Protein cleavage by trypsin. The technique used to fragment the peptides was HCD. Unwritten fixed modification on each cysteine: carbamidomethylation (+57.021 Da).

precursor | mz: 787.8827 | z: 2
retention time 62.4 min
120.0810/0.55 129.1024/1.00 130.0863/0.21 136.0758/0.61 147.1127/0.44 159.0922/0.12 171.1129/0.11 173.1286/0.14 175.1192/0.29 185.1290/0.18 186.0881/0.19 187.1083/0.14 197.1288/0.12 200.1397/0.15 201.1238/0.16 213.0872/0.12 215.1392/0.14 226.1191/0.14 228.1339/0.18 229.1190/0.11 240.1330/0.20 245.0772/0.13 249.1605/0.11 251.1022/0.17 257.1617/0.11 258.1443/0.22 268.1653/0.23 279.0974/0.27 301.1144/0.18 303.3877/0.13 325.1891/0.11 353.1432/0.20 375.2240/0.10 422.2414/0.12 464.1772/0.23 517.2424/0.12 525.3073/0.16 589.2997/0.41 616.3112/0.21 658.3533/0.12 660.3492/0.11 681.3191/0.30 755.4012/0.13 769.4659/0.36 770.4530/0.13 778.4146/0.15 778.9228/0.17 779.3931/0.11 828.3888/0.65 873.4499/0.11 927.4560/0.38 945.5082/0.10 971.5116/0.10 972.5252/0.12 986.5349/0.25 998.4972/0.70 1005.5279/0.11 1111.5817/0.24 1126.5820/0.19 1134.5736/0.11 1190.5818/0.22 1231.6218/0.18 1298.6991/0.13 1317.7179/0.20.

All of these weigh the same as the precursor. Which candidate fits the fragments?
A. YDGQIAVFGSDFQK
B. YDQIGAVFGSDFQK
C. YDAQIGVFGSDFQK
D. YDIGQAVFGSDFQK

Choice A (YDGQIAVFGSDFQK).

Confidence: secure, 99%
Fragment ions: 147.1127 y1; 422.2414 y3; 681.3191 y6; 828.3888 y7; 927.4560 y8; 998.4972 y9; 1111.5817 y10; 279.0974 b2; 464.1772 b4; 129.1024 y1-H2O; 130.0863 y1-NH3; 257.1617 y2-H2O; 258.1443 y2-NH3; 251.1022 a2; 301.1144 int. DGQ; 120.0810 Imm-F; 136.0758 Imm-Y